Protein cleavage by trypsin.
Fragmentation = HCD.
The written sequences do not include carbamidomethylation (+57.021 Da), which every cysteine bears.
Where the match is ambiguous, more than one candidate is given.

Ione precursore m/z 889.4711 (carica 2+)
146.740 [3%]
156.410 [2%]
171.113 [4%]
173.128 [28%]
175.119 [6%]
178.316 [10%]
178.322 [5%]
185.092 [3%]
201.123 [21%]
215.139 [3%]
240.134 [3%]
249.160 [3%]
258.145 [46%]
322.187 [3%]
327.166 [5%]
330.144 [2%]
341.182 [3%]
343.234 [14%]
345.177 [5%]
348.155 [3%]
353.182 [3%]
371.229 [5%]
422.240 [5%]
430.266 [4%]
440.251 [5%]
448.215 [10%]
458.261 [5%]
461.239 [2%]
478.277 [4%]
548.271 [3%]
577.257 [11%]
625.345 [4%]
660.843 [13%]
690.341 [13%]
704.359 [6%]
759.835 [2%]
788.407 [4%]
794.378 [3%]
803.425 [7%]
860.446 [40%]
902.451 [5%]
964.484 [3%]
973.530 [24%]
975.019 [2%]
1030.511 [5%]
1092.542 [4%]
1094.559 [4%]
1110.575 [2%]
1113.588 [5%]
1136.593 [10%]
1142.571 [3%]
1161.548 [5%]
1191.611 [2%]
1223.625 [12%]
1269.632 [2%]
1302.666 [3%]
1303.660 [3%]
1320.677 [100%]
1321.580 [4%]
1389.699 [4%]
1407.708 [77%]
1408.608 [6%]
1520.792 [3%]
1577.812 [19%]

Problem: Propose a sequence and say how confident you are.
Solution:
1. TVGISPSYLGLIESGER | 0.99

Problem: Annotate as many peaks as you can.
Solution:
| m/z | ion |
|---|---|
| 171.113 | GI internal |
| 173.128 | a2 |
| 175.119 | y1 |
| 185.092 | SP internal |
| 201.123 | b2 |
| 240.134 | b3-H2O |
| 258.145 | b3 |
| 330.144 | PSY-H2O internal |
| 343.234 | a4 |
| 348.155 | PSY internal |
| 371.229 | b4 |
| 430.266 | a5 |
| 440.251 | b5-H2O |
| 448.215 | y4 |
| 458.261 | b5 |
| 461.239 | PSYL internal |
| 577.257 | y5 |
| 660.843 | y12²⁺ |
| 690.341 | y6 |
| 704.359 | y13²⁺ |
| 803.425 | y7 |
| 860.446 | y8 |
| 973.530 | y9 |
| 1136.593 | y10 |
| 1223.625 | y11 |
| 1302.666 | y12-H2O |
| 1303.660 | y12-NH3 |
| 1320.677 | y12 |
| 1389.699 | y13-H2O |
| 1407.708 | y13 |
| 1520.792 | y14 |
| 1577.812 | y15 |
Apparently also in the isolation window: ELQSCMQNYFGVFR/2 at m/z 889.90, with y2 322.187, y4 478.277, y5 625.345, y6 788.407, y7 902.451, y8 1030.511, y9 1161.548, y10 1321.580, y11 1408.608